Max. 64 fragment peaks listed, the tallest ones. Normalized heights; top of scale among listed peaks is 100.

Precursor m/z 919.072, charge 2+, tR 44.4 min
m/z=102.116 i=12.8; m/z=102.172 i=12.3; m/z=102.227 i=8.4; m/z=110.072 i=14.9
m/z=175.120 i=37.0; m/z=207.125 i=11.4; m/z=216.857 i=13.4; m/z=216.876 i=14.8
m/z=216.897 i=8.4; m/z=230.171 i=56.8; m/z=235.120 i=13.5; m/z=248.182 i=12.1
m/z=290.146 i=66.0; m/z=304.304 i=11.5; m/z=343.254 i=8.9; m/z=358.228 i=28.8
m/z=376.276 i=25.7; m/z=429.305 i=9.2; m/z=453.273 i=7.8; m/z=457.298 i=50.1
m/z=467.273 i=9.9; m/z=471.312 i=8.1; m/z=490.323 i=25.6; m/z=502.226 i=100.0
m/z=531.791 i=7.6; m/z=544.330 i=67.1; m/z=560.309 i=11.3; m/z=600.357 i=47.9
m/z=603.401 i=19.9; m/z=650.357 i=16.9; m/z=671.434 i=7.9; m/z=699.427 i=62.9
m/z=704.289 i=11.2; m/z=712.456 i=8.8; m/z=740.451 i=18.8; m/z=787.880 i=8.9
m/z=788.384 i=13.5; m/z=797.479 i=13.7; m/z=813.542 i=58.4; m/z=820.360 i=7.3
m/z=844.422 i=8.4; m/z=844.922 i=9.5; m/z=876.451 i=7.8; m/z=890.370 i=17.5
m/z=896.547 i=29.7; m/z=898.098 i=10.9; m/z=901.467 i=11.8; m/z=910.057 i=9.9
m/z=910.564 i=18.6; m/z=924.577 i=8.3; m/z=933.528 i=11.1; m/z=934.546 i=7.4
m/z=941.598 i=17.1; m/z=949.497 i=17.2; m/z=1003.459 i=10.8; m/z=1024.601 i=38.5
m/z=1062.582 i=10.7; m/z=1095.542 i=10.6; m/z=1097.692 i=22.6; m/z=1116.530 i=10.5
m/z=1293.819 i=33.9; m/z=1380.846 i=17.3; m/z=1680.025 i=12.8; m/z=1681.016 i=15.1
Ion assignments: y1+ 376.276, y2+ 490.323, y3+ 603.401, y5+ 813.542, y6+ 941.598, y8+ 1097.692, y10+ 1293.819, y11+ 1380.846, b2+ 358.228, b3+ 457.298, b4+ 544.330, b6+ 740.451, b7+ 797.479, b8+ 896.547, b9+ 1024.601, y6-NH3+ 924.577, a3+ 429.305, a6+ 712.456, prec-H2O++ 910.057, prec-NH3++ 910.564, tag ion 230.171
Peptide matches:
1) [+229.1629]-GAVSPVGVQPILNK[+229.1629], probability 0.99
Mods: a TMT 6/10/11-plex tag on the N-terminus and a TMT 6/10/11-plex tag on K14
Calculated monoisotopic mass: 1836.1239 Da
Share of listed intensity explained: 44%
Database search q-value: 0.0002
From protein: Haptoglobin (Hp, P06866)
Position in protein: 264-277
Protein's organism: Rattus norvegicus
Neutral mass: 1836.129 Da
Order taken from the database: G1-A2, P5-V6, P10-I11
Probable second peptide in the scan: [+229.1629]-LQEVPHEGPM[+15.9949]C[+57.0215]DLLWSDPDDR/3 at m/z 918.77, with y1+ 175.120, y2+ 290.146, b2+ 471.312, y4+ 502.226, b3+ 600.357, b4+ 699.427, y6+ 704.289, y7+ 890.370, b7+ 1062.582, y9+ 1116.530

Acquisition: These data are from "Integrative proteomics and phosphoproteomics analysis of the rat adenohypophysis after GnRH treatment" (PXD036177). Source organism: Rattus norvegicus. Conditions of this sample: material: adenohypophysis; multiplexed conditions: negative control and GnRH (gonadorelin) treated. Proteins were cut into peptides with trypsin. Spectra were recorded on Q Exactive HF using HCD fragmentation.